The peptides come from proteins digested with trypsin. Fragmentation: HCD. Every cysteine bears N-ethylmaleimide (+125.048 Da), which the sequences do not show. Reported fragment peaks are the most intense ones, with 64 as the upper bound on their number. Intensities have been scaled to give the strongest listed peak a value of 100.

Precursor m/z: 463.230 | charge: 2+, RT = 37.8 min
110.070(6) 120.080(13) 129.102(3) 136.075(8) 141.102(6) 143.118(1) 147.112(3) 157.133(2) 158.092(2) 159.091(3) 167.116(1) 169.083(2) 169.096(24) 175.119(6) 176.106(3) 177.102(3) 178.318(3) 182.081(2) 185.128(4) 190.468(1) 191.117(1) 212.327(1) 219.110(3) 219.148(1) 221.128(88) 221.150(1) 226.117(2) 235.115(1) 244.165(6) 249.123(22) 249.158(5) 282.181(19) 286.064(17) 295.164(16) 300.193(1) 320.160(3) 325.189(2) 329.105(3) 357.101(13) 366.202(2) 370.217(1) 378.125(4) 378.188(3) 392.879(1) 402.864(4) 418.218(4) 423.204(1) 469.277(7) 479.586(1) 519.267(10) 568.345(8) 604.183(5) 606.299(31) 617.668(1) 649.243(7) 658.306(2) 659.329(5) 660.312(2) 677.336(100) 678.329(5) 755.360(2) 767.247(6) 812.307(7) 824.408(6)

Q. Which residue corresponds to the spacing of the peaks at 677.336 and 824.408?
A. Peak-to-peak difference 147.072; matches phenylalanine (F), residue mass 147.068.

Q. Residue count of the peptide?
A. 8 amino acid residues.

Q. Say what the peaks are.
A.
- 175.119: y1 +R
- 418.218: y3 +GW
- 519.267: y4 +T
- 606.299: y5 +S
- 677.336: y6 +A
- 824.408: y7 +F
- 249.123: b2 +TF
- 320.160: b3 +A
- 158.092: y1-NH3
- 659.329: y6-H2O
- 660.312: y6-NH3
- 221.128: a2
- 120.080: immonium F
- 159.091: immonium W

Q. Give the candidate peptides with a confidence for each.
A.
  TFASTGWR [99%]

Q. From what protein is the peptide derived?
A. BY PROTMAP: gi|472586077|gb|EMS23619.1| aspartate aminotransferase [Rhodosporidium toruloides NP11] (FGENESH: predicted gene_1.151, A0A0K3C775, Rhodotorula toruloides), residues 288 to 295 (shared; other genes: 3).